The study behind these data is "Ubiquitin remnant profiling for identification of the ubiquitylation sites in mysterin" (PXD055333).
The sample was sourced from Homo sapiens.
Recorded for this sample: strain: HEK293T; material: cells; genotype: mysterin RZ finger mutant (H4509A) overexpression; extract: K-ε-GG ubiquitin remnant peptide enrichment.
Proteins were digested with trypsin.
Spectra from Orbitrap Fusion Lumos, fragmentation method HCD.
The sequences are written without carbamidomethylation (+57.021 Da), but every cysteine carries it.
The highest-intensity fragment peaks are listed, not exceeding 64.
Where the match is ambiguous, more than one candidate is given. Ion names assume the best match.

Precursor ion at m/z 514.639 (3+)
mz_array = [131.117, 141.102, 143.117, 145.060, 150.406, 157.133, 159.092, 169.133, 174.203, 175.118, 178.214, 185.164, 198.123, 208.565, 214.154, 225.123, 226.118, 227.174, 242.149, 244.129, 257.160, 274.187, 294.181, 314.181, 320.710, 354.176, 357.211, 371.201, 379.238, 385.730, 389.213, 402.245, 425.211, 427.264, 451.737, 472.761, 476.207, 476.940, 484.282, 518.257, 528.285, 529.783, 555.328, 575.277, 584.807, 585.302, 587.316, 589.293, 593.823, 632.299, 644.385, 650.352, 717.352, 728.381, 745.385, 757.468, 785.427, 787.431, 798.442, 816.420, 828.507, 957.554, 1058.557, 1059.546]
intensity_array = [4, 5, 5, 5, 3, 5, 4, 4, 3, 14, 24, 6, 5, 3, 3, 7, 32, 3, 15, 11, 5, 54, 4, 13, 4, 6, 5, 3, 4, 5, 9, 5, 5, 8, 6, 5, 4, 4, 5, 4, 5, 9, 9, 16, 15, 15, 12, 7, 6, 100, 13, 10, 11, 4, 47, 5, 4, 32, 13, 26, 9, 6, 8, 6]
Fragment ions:
  175.12 y1
  402.25 y3
  644.39 y4
  757.47 y5
  379.24 y5^2
  828.51 y6
  957.55 y7
  314.18 y4-17^2
Plausible peptides:
- IKTEIEALK[+114.0429]NLR (highly likely)
Mods: a diglycine remnant of ubiquitin on K9 | Chemical formula: C67H120N20O21 | Bonds covered: 6 of 11 | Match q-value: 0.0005 | Protein match: Maternal embryonic leucine zipper kinase (MELK, Q14680) | Residues: 54-65 | Residues the ladder does not order: I1-I5, N10-L11